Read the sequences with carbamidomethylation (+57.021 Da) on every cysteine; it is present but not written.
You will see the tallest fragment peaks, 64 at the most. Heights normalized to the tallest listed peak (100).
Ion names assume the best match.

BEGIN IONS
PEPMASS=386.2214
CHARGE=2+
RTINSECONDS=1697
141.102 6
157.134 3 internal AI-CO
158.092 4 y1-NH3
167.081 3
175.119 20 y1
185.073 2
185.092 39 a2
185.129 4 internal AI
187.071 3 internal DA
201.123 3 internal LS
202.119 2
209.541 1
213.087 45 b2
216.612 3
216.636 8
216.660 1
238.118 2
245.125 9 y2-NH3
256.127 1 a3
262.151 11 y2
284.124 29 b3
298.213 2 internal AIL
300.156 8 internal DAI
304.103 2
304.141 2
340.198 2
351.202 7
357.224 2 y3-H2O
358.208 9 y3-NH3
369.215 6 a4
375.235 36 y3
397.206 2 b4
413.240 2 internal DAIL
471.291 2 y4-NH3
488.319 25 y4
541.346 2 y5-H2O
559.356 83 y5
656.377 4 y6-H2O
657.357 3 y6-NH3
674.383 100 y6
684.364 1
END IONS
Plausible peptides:
- PDAILSR [confident, 99%]
Modifications: none
Calculated mass: 770.4287 Da
Precursor mass error: -0.5 ppm
Explained intensity: 92%
Bonds covered: 6 of 6
Termini: one end was not made by the enzyme

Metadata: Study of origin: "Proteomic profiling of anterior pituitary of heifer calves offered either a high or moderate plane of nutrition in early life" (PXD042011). The material is from Bos taurus. Sample conditions: material: anterior pituitary; time: 21 weeks of age. Digestion of the proteins employed trypsin. Which instrument and fragmentation? Q Exactive HF and HCD.